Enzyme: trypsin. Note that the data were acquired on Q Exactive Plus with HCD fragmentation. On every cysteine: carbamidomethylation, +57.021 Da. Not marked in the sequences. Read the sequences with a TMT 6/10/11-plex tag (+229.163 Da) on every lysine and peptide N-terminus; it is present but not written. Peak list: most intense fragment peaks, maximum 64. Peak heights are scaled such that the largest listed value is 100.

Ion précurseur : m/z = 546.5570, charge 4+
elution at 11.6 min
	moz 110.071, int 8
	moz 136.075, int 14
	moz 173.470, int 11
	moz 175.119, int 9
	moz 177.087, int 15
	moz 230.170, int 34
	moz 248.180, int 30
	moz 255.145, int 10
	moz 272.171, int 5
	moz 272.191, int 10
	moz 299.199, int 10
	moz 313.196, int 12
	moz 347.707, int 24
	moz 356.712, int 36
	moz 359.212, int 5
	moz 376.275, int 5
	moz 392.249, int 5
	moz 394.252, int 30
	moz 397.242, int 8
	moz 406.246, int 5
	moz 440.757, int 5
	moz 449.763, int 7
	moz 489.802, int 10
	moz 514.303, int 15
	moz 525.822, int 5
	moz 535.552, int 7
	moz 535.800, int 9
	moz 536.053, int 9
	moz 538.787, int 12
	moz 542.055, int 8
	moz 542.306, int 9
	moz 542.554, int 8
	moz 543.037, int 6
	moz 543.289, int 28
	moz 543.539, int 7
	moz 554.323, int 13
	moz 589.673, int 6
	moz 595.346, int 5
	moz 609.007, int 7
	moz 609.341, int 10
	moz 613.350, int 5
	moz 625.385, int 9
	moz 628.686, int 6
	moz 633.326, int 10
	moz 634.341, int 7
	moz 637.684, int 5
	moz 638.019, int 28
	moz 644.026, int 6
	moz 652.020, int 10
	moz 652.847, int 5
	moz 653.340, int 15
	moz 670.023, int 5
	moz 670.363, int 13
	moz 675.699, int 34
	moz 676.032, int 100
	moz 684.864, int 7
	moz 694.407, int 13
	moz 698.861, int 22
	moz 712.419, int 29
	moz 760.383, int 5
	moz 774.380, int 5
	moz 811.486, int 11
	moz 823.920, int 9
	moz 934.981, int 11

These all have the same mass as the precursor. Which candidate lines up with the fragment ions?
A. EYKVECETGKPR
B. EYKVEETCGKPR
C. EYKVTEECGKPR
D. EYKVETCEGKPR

Best fit: A
Count of matched b and y ions: 13 for A, 10 for B, 8 for C and 11 for D.

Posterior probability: 99%
Fragment matches: 136.075 -> imm(Y); 175.119 -> y1; 230.170 -> cleaved tag; 255.145 -> y2-NH3; 272.171 -> y2; 359.212 -> b1; 394.252 -> y5++; 449.763 -> y6-H2O++; 489.802 -> b4++; 538.787 -> y7++; 542.055 -> prec-H2O++++; 542.306 -> prec-H2O++++ isotope; 542.554 -> prec-H2O++++ 2nd isotope; 554.323 -> b5++; 609.007 -> y11+++; 609.341 -> y11+++ isotope; 634.341 -> b6++; 638.019 -> b10+++; 652.847 -> y9++; 670.363 -> b11+++; 698.861 -> b7++